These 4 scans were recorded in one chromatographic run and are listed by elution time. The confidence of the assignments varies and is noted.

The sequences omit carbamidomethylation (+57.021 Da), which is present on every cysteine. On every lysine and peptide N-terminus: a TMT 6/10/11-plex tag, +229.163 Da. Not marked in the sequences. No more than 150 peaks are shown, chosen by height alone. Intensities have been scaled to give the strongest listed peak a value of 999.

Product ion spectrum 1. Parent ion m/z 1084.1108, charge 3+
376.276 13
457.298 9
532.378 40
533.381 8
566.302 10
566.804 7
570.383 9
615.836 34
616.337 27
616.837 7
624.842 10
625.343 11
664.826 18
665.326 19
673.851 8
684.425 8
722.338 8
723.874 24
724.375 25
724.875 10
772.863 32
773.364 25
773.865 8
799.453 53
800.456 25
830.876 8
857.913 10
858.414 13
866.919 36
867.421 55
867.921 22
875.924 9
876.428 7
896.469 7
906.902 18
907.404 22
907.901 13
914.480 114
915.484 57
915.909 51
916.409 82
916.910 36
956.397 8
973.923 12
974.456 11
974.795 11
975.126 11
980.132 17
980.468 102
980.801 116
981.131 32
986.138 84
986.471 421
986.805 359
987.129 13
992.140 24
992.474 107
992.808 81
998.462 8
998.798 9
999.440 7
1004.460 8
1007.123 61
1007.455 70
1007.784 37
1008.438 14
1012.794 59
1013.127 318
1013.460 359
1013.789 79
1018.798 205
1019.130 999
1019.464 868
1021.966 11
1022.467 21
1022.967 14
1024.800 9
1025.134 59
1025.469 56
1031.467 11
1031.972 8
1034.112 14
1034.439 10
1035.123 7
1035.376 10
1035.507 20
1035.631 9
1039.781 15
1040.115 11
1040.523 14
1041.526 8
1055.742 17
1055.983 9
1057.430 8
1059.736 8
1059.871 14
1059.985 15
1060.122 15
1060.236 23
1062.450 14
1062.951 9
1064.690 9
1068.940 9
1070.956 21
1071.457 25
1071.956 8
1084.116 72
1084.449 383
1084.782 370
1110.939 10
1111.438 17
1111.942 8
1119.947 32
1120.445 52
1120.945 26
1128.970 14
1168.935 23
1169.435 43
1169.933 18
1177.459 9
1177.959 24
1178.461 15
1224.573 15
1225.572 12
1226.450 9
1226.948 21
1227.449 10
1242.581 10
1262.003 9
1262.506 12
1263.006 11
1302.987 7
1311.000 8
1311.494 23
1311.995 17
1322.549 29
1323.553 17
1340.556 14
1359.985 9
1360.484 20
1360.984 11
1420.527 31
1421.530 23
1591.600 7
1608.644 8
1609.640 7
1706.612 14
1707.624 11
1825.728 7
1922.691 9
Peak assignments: b6 914.480, y13^2 M+1 916.409, p^3 1084.116, b6 M+1 915.484, y13-98^2 M+1 867.421, b5 799.453, y17-98^2 M+1 1120.445, y13^2 915.909, y17^2 M+1 1169.435, y2 532.378, y13-98^2 866.919, y13^2 M+2 916.910, y8-98^2 615.836, y17-98^2 1119.947, y10^2 772.863, b10 1420.527, b10-98 1322.549, y8-98^2 M+1 616.337, y17-98^2 M+2 1120.945, b5 M+1 800.456, y10-98^2 M+1 724.375, y10^2 M+1 773.364, y18-98^2 M+1 1177.959, y10-98^2 723.874, b10 M+1 1421.530, b21-98^2 M+1 1311.494, y17^2 1168.935, y13-18^2 M+1 907.404, y13-98^2 M+2 867.921, y18^2 M+1 1226.948, b21^2 M+1 1360.484, y8^2 M+1 665.326, y17^2 M+2 1169.933, y13-18^2 906.902, y8^2 664.826, b10-98 M+1 1323.553, b21-98^2 M+2 1311.995, y18-98^2 M+2 1178.461, b8-98 1040.523, b13 1706.612, y1 376.276, y13-18^2 M+2 907.901, b13 M+1 1707.624, b21^2 M+2 1360.984, y7-98^2 566.302, y18^2 M+2 1227.449, y10-98^2 M+2 724.875, y18-98^2 1177.459, b2 457.298, b3 570.383, b15 1922.691, b21^2 1359.985, y18^2 1226.450, y2 M+1 533.381, b4 684.425, y9^2 722.338, b8-98 M+1 1041.526, b21-98^2 1311.000, b13-98 1608.644, y10^2 M+2 773.865, b6-18 896.469, b13-98 M+1 1609.640, y8-98^2 M+2 616.837, y7-98^2 M+1 566.804, b12 1591.600
Assignment: NILNDDGS[+79.9663]S[+79.9663]DGNDTDVHS[+79.9663]MFDRK
Conf.: good, 85%
Other candidates: none of these (speculative, 15%)
Explained intensity: 21%
Bond coverage: 12 of 22
Neutral mass: 3249.311 Da

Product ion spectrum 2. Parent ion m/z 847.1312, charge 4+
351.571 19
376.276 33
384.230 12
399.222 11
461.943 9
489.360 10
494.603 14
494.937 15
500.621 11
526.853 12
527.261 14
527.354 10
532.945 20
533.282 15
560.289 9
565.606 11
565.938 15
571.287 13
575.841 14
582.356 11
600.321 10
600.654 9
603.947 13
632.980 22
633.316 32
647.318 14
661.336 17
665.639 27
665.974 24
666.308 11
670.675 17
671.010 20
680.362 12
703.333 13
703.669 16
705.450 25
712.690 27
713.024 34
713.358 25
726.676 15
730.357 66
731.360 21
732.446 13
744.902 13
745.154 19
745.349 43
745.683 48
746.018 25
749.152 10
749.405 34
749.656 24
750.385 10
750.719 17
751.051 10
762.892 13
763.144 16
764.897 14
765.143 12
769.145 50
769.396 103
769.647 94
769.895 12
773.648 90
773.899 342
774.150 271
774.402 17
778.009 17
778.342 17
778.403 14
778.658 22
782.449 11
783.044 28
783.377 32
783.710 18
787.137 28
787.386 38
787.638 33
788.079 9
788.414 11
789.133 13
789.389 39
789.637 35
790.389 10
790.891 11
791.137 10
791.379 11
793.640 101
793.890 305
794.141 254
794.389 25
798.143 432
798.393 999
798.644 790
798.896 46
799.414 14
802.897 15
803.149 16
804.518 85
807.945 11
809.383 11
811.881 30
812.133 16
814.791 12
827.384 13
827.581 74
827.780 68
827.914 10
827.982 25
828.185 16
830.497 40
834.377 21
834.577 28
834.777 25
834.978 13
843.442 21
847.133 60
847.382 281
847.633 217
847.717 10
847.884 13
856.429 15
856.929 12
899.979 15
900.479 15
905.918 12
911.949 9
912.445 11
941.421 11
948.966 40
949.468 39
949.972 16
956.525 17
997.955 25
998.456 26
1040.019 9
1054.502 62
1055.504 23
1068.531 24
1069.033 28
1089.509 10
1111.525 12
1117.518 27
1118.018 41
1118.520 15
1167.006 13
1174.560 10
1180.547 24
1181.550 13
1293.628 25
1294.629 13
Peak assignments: b5-98 730.357, b7 1054.502, p^4 847.133, y15-98^2 M+1 1118.018, y12-98^2 948.966, y12-98^2 M+1 949.468, y1 376.276, y12^3 665.639, y15-98^2 1117.518, y12^2 M+1 998.456, b10-98 1293.628, y12^2 997.955, b9-98 1180.547, y12^3 M+1 665.974, b7 M+1 1055.504, b6-98 843.442, b5-98 M+1 731.360, b4 661.336, y15^3 M+1 778.342, y15^3 778.009, b7-98 956.525, y13^3 M+1 703.669, y12-98^2 M+2 949.972, y9^3 M+1 565.938, y10-98^2 856.429, y15-98^2 M+2 1118.520, y5^2 575.841, y8^3 527.261, b10-98 M+1 1294.629, b9-98 M+1 1181.550, y10^3 603.947, y13^3 703.333, y5-98^2 526.853, y10-98^2 M+1 856.929, y5^3 384.230, b8 1111.525, b6 941.421, y9^3 565.606, y3-98 582.356, y12^3 M+2 666.308, y5-98^2 M+1 527.354, b3 560.289
Assignment: DQSTS[+79.9663]IIGS[+79.9663]LGQDDS[+79.9663]FDKIS[+79.9663]HK
Conf.: fair, 80%
Other candidates: none of these (speculative, 20%)
Neutral mass: 3384.496 Da

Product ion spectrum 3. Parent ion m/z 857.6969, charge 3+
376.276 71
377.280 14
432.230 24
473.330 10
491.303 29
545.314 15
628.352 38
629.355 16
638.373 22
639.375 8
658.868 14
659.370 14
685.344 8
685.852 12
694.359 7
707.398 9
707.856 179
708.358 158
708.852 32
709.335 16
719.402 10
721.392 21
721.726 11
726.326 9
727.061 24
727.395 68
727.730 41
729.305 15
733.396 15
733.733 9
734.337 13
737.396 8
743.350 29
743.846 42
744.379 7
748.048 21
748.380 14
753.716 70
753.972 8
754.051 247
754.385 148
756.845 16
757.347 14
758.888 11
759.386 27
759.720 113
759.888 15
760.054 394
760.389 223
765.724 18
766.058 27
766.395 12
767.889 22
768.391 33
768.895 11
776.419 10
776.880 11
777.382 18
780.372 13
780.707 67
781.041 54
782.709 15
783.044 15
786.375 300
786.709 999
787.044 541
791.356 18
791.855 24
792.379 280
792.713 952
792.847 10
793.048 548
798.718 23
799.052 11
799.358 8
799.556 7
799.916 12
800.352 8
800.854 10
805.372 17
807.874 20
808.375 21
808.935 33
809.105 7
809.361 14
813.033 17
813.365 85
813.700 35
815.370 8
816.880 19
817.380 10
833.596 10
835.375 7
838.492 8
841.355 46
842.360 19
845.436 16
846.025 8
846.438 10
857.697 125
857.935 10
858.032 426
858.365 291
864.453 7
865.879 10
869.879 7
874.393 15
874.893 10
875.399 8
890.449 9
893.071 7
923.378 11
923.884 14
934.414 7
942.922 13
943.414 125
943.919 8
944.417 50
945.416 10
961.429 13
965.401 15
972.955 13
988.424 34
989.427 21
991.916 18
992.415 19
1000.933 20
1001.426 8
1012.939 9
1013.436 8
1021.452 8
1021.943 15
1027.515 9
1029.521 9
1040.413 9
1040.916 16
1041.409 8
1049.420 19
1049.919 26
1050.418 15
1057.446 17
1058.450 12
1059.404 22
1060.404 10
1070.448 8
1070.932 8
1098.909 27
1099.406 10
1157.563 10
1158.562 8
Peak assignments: b8-98^2 707.856, b8-98^2 M+1 708.358, p^3 857.697, a5 813.365, y1 376.276, b5 841.355, y8-98^2 M+1 743.846, b4-98 628.352, b6 988.424, y2 491.303, y8-98^2 743.350, b13-98^2 M+1 1049.919, b2 432.230, b9-98^2 M+1 791.855, y6 1059.404, y3 638.373, b6 M+1 989.427, y9-98^2 816.880, b5 M+1 842.360, b13-98^2 1049.420, b9-98^2 791.356, y4 805.372, b7-98 1057.446, b4-98 M+1 629.355, b8^2 756.845, y5-18 874.393, b3 545.314, b13-98^2 M+2 1050.418, b8^2 M+1 757.347, y10^2 M+1 923.884, y1 M+1 377.280, y6-98 961.429, b7-98 M+1 1058.450, y10^2 923.378, y9-98^2 M+1 817.380, y6 M+1 1060.404, b4 726.326, y4-98 707.398, b6-98 890.449, y5-18 M+1 875.399, y3 M+1 639.375
Assignment: SDLT[+79.9663]DFS[+79.9663]KS[+79.9663]SS[+79.9663]FDK
Conf.: tentative, 50%
Other candidates: SDLT[+79.9663]DFS[+79.9663]KSS[+79.9663]S[+79.9663]FDK (speculative, 35%); none of these (speculative, 15%)
Too few site-determining ions to place the modification firmly.
Neutral mass: 2570.069 Da

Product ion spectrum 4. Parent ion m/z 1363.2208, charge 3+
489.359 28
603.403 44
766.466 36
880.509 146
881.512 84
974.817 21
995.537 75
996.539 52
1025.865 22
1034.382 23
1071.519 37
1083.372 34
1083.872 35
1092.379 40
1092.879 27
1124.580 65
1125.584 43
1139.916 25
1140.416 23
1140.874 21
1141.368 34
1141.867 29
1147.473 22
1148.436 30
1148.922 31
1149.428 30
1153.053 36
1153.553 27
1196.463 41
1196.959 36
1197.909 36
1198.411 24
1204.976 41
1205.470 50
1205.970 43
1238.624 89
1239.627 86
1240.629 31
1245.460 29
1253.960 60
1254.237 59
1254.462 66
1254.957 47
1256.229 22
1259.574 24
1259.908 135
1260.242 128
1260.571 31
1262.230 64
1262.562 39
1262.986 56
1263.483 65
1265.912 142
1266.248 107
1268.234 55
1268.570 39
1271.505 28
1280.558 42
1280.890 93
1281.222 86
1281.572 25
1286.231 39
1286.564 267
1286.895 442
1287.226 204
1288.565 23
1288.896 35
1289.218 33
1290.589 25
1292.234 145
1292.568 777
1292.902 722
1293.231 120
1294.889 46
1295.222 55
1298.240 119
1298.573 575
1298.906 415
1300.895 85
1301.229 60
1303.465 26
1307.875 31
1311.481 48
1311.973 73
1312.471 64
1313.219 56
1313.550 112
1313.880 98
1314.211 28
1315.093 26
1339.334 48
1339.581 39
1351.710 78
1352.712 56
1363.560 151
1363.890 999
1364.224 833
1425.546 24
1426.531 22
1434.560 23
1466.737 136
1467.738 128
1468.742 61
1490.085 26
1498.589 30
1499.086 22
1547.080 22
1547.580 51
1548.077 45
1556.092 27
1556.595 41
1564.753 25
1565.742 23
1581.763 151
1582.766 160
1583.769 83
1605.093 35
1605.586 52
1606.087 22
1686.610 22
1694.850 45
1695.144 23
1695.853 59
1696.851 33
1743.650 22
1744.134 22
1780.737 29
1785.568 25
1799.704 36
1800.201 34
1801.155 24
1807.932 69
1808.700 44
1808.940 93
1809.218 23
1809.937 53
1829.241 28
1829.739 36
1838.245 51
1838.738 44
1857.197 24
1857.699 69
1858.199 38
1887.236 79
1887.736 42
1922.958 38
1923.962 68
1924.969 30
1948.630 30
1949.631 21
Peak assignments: y11 M+1 1582.766, y11 1581.763, y5 880.509, y10 1466.737, y10 M+1 1467.738, y13 M+1 1808.940, y8 1238.624, y8 M+1 1239.627, y5 M+1 881.512, y11 M+2 1583.769, y9 1351.710, y6 995.537, b19^2 M+1 1311.973, y13 1807.932, y14 M+1 1923.962, b18^2 M+1 1254.462, y7 1124.580, b19^2 M+2 1312.471, y10 M+2 1468.742, b18^2 1253.960, y12 M+1 1695.853, y9 M+1 1352.712, y13 M+2 1809.937, y6 M+1 996.539, b23^2 M+1 1547.580, b18-98^2 M+1 1205.470, b19^2 1311.481, b18^2 M+2 1254.957, b23^2 M+2 1548.077, y12 1694.850, y3 603.403, y7 M+1 1125.584, b18-98^2 M+2 1205.970, b18-98^2 1204.976, y14 1922.958, y4 766.466, b16^2 M+1 1141.368, y12 M+2 1696.851, y8 M+2 1240.629, b8-98 1148.436, y14 M+2 1924.969, b16^2 M+2 1141.867, y2 489.359, y11-17 1564.753, b23^2 1547.080, b16^2 1140.874
Assignment: S[+79.9663]PSSNCS[+79.9663]HNS[+79.9663]QEYSMDLIDDLNEDNYNLK
Conf.: speculative, 25%
Other candidates: S[+79.9663]PS[+79.9663]SNCSHNS[+79.9663]QEYSMDLIDDLNEDNYNLK (speculative, 15%); S[+79.9663]PSS[+79.9663]NCSHNS[+79.9663]QEYSMDLIDDLNEDNYNLK (speculative, 15%); S[+79.9663]PS[+79.9663]SNCS[+79.9663]HNSQEYSMDLIDDLNEDNYNLK (speculative, 5%); none of these (tentative, 40%)
Too few site-determining ions to place the modification firmly.
Neutral mass: 4086.641 Da

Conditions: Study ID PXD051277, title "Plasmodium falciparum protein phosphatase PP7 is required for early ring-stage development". The sample under study is from Plasmodium falciparum 3D7. Conditions of this sample: strain: 3D7 DiCre PP7-HA:loxP; material: schizonts (saponin-lysed parasite pellet); medium: RPMI 1640 with Albumax II in human erythrocytes; extract: SMOAC phosphopeptide enrichment, basic reversed-phase fractionation; tmt channels: vehicle (DMSO) vs rapamycin-induced PP7 disruption, 5 each; fraction: fraction 4. Digestion was done with trypsin. Note that the data were acquired on Orbitrap Eclipse with CID fragmentation.